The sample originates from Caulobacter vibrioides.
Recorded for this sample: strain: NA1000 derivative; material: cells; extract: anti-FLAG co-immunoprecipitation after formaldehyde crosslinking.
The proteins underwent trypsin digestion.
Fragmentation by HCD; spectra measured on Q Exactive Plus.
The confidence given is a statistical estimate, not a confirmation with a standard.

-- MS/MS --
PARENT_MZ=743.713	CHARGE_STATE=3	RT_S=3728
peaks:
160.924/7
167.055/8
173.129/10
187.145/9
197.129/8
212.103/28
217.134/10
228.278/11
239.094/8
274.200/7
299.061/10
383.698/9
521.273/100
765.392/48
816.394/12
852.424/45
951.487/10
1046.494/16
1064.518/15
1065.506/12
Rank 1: KWLTDGDFTLTVSPFPNYK - highly likely
Modified residues: none
Molecular formula: C106H153N23O30
Calculated monoisotopic mass: 2228.1154 Da
Bonds covered: 6 of 18
Species: Caulobacter vibrioides
Observed mass: 2228.117 Da
Marked peaks: 521.273: y4, 765.392: y6, 852.424: y7, 212.103: internal PN, 1046.494: b9-H2O, 1064.518: b9, 816.394: b7, 951.487: y8